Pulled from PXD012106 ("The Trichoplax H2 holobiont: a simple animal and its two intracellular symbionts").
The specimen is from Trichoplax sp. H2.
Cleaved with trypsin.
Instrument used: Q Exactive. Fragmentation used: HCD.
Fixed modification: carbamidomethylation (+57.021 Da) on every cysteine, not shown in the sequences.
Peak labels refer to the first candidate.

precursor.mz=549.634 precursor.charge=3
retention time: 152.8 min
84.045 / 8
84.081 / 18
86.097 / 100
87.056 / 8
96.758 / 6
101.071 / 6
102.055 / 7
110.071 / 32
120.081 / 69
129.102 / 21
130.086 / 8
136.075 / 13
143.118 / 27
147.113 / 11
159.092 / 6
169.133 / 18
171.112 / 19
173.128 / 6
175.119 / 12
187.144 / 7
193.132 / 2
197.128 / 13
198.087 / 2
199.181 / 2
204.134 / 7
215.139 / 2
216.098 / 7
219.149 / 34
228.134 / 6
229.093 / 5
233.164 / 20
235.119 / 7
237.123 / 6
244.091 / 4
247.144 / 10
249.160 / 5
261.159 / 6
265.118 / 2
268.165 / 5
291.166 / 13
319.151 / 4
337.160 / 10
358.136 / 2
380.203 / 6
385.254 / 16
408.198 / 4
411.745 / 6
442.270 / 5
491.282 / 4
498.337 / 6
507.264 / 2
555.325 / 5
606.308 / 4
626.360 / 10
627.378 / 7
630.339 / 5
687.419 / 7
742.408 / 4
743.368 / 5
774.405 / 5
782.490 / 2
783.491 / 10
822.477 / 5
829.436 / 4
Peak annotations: 86.097 is immonium L/I | 110.071 is immonium H | 143.118 is a(2)+ | 171.112 is b(2)+ | 385.254 is y(3)+ | 175.119 is y(1)+ | 337.160 is AQH internal | 84.045 is immonium E-H2O | 102.055 is immonium E | 627.378 is y(5)+ | 101.071 is immonium Q | 498.337 is y(4)+ | 630.339 is y(11)-H2O++ | 774.405 is y(14)++ | 408.198 is AAQH internal | 829.436 is y(7)+ | 742.408 is y(6)+ | 193.132 is y(3)++ | 507.264 is b(5)+
Match: VAAQHPTISDELPIR (0.99)
Theoretical neutral mass: 1645.8788 Da; Intensity explained: 39%; Bonds covered: 9 of 14; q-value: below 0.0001; Precursor neutral mass: 1645.880 Da; Order not shown by the fragments: A3-H5, P6-I8, P13-I14